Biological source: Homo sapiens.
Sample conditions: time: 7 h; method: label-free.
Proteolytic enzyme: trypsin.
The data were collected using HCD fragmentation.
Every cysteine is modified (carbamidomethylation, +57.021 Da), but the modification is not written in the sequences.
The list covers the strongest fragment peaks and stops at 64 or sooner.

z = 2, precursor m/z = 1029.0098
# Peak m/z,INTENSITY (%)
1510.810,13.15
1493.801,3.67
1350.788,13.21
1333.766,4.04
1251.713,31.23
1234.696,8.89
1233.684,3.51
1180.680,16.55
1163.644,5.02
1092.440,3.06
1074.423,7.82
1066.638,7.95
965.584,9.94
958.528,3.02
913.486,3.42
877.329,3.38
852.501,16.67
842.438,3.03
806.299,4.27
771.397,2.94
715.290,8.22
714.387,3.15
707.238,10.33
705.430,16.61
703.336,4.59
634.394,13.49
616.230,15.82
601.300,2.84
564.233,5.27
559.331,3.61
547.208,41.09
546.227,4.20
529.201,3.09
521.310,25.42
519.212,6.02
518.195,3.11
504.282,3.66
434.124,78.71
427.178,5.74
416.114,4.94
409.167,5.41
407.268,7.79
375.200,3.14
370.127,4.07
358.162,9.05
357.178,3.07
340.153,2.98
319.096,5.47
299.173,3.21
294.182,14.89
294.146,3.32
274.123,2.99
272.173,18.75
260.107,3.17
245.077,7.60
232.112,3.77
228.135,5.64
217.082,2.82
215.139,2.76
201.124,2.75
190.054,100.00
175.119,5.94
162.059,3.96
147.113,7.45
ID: (ac)-M(ox)EDLCVANTLFALNLFK
Confidence: very strong
Modifications: acetylation on the N-terminus and oxidation on M1; Formula: C92H145N21O28S2; Precursor error: +2.0 ppm; Explained intensity: 82%; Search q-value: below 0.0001; Source protein: Plasminogen activator inhibitor 2 (SERPINB2, P05120); Residues: 1-17
Peaks accounted for: y1+ at 147.113; a1+ at 162.059; b1+ at 190.054; internal TL at 215.139; internal ED-CO at 217.082; internal LN at 228.135; internal CV-CO at 232.112; internal ED at 245.077; internal CV at 260.107; internal LC at 274.123; y2+ at 294.182; internal ALN at 299.173; b2+ at 319.096; internal EDL-H2O at 340.153; internal EDL at 358.162; b3-CH4SO+ at 370.127; y3+ at 407.268; b3-H2O+ at 416.114; b3+ at 434.124; y4-NH3+ at 504.282; internal EDLC at 518.195; a4+ at 519.212; y4+ at 521.310; b4-H2O+ at 529.201; b4+ at 547.208; y5+ at 634.394; y6+ at 705.430; b5+ at 707.238; b6+ at 806.299; y7+ at 852.501; y8+ at 965.584; y9+ at 1066.638; b9-H2O+ at 1074.423; b9+ at 1092.440; y10-NH3+ at 1163.644; y10+ at 1180.680; y11-NH3+ at 1234.696; y11+ at 1251.713; y12-NH3+ at 1333.766; y12+ at 1350.788; y13-NH3+ at 1493.801; y13+ at 1510.810